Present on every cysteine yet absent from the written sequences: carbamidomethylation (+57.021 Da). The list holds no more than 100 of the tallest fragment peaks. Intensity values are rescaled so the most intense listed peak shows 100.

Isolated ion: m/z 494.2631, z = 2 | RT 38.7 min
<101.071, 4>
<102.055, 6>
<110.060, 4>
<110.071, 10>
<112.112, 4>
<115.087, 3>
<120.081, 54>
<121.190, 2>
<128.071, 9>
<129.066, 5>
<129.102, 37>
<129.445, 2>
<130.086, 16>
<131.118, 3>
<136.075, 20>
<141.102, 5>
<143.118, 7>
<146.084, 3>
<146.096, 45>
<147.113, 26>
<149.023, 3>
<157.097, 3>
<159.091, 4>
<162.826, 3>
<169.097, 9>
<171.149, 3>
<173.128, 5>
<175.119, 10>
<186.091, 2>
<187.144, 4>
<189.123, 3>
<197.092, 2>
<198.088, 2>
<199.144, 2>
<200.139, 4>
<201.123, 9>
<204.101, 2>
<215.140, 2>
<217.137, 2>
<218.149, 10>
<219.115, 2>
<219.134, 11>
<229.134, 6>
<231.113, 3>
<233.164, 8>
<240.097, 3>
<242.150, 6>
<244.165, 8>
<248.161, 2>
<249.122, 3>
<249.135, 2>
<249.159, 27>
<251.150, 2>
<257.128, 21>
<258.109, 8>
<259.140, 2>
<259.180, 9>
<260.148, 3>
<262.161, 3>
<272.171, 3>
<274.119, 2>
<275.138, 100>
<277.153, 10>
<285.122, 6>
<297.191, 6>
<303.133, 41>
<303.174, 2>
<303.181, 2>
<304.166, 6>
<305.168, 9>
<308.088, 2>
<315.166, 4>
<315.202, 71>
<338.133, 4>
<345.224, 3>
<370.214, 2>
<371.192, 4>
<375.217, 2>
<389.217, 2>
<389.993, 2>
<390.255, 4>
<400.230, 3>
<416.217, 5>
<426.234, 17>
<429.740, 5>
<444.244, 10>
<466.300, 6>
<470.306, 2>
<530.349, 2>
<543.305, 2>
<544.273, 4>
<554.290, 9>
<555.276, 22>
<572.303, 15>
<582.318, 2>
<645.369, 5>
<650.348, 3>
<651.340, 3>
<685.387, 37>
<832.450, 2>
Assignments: [(147.11, "y1 +K"), (218.15, "y2 +A"), (315.20, "y3 +P"), (444.24, "y4 +E"), (572.30, "y5 +Q"), (685.39, "y6 +I"), (832.45, "y7 +F"), (303.13, "b2 +(+26.02)-EF"), (416.22, "b3 +I"), (544.27, "b4 +Q"), (129.10, "y1-H2O"), (130.09, "y1-NH3"), (200.14, "y2-H2O"), (201.12, "y2-NH3"), (297.19, "y3-H2O"), (426.23, "y4-H2O"), (554.29, "y5-H2O"), (555.28, "y5-NH3"), (285.12, "b2-H2O"), (128.07, "a1"), (275.14, "a2"), (141.10, "internal-PA-CO"), (169.10, "internal-PA"), (240.10, "internal-QE-H2O"), (242.15, "internal-IQ"), (258.11, "internal-QE"), (371.19, "internal-IQE"), (389.22, "internal-FIQ"), (101.07, "Imm-Q"), (102.06, "Imm-E"), (120.08, "Imm-F")]
Leading candidate: (+26.02)-EFIQEPAK
Confidence: fairly high, 90%
Modified residues: an acetaldehyde adduct on the N-terminus
Theoretical neutral mass: 986.5073 Da
Share of listed intensity explained: 61%
Bonds covered: 7 of 7
Measured neutral mass: 986.512 Da

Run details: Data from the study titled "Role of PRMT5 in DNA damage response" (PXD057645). Species of origin: Homo sapiens. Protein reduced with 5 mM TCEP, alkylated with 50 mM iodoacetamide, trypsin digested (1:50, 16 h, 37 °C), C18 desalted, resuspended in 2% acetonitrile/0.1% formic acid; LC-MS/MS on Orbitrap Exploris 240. Experimental condition: treatment: untreated. Protease used: trypsin. Mass spectrometer Orbitrap Exploris 240, fragmentation HCD.